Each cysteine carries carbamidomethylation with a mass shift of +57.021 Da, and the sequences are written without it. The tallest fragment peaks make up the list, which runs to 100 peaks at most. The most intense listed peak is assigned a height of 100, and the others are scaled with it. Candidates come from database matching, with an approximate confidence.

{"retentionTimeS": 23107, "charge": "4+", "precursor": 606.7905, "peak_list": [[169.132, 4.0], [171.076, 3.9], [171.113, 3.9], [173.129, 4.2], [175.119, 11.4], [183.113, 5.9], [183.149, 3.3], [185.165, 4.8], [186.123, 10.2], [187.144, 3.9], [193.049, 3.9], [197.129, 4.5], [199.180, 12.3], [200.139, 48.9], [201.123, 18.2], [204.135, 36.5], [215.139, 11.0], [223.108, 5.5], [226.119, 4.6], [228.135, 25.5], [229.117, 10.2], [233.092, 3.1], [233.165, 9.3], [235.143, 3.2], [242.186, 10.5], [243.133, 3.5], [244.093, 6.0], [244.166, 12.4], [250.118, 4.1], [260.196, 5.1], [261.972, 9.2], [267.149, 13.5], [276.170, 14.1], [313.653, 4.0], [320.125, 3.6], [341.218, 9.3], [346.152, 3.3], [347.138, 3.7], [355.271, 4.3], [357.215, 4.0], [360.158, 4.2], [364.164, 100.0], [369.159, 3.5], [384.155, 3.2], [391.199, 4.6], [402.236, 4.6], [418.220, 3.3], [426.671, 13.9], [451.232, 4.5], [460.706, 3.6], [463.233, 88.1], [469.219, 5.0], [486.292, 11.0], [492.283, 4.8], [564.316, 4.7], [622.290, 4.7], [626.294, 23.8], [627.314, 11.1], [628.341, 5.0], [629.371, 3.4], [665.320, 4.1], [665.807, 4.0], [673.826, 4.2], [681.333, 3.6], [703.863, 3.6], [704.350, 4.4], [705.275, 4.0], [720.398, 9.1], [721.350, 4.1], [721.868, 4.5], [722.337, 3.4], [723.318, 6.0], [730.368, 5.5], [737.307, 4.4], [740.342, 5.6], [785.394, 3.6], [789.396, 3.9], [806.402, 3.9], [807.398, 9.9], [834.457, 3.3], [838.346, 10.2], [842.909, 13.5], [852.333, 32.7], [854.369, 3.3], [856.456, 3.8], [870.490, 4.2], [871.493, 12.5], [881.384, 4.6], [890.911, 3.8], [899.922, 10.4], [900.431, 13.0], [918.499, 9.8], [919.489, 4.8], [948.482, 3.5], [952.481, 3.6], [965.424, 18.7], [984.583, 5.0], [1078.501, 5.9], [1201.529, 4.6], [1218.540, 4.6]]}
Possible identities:
1) FKDSSGDDIIKLSYDNYVCGK [99%]
Chemical formula: C106H162N26O37S; Calculated mass: 2423.1315 Da; Precursor mass error: +0.6 ppm; Share of listed intensity explained: 57%; Bonds covered: 15 of 20; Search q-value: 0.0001; Precursor neutral mass: 2423.133 Da; Order not shown by the fragments: F1-K2, S4-G6, L12-S13, G20-K21
Ion assignments:
ion	m/z
y3	364.164
y4	463.233
y2	204.135
b8	852.333
y5	626.294
b9	965.424
int LS	201.123
b2	276.170
b8++	426.671
b15++	842.909
b16++ M+1	900.431
int IK	242.186
b16++	899.922
y2-H2O	186.123
y7-NH3	838.346
int DI	229.117
y6-NH3	723.318
int LS-H2O	183.113
b10	1078.501
y6	740.342
y12++	730.368
int KLSY	492.283
b6	622.290
y10-NH3	1201.529
b3	391.199
y10	1218.540
b7	737.307
int IIK	355.271
y11++	673.826
int LS-CO	173.129
b7-H2O++	360.158
y11-NH3++	665.320
y12-H2O++	721.350
y5++	313.653
b16-H2O++	890.911
y3-NH3	347.138
b14++	785.394
b13++	703.863
b7++	369.159
y3-H2O	346.152

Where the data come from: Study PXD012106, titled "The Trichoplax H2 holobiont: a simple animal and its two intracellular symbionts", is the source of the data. The sample analysed here came from Trichoplax sp. H2. The sample: material: whole animals. For digestion, trypsin was used. Tandem mass spectra were obtained on Q Exactive by means of HCD fragmentation.